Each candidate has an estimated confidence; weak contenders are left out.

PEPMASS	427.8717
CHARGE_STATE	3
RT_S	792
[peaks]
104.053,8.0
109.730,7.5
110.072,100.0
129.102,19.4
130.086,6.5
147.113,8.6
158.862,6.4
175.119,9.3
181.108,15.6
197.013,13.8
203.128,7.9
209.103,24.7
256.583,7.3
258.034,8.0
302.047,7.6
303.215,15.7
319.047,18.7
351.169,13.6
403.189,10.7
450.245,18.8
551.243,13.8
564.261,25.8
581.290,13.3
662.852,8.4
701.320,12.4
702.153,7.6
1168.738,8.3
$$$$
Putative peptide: HAAAVMHSESGGK (firm)
Modified residues: none
Formula: C52H84N18O18S
Error: +0.1 ppm
Explained intensity: 63%
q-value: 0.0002
Precursor neutral mass: 1280.593 Da
Peak identities: y1 147.113, y6 564.261, y7 701.320, b2 209.103, b5 450.245, b6 581.290, b8++ 403.189, y1-H2O 129.102, y1-NH3 130.086, a2 181.108, imm. M 104.053, imm. H 110.072

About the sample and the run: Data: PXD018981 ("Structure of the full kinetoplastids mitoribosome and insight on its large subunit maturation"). The study's record names Leishmania tarentolae and Trypanosoma cruzi cruzi. Protease: trypsin. Measurements were performed with Q Exactive as the instrument.